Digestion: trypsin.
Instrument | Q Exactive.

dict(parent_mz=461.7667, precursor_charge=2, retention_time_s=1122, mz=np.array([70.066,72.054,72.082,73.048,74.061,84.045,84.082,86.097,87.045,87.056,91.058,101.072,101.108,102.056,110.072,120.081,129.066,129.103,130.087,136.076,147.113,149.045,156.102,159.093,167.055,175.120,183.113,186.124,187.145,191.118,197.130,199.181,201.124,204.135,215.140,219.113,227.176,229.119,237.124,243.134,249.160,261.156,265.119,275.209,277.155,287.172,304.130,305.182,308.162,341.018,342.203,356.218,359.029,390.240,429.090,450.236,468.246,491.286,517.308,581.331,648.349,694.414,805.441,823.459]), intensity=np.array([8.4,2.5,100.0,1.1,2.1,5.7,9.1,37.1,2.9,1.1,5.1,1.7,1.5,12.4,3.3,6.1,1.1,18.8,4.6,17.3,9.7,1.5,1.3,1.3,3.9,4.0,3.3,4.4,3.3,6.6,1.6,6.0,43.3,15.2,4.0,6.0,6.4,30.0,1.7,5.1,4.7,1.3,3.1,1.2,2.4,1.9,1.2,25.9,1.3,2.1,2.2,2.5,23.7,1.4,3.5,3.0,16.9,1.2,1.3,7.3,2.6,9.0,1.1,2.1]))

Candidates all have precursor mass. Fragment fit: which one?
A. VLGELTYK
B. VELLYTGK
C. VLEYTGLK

Answer: B
b and y ions with a match: 2 for A, 9 for B and 4 for C.

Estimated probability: 99%
Fragment ions: 147.113 = y1, 204.135 = y2, 305.182 = y3, 468.246 = y4, 581.331 = y5, 694.414 = y6, 823.459 = y7, 229.119 = b2, 342.203 = b3, 129.103 = y1-H2O, 130.087 = y1-NH3, 186.124 = y2-H2O, 287.172 = y3-H2O, 450.236 = y4-H2O, 805.441 = y7-H2O, 201.124 = a2, 199.181 = internal LL-CO, 215.140 = internal EL-CO, 227.176 = internal LL, 237.124 = internal YT-CO, 243.134 = internal EL, 249.160 = internal LY-CO, 265.119 = internal YT, 277.155 = internal LY, 356.218 = internal ELL, 390.240 = internal LLY, 491.286 = internal LLYT, 72.082 = imm(V), 74.061 = imm(T), 84.045 = imm(E-H2O), 84.082 = imm(K-NH3), 86.097 = imm(L/I), 101.108 = imm(K), 102.056 = imm(E), 136.076 = imm(Y)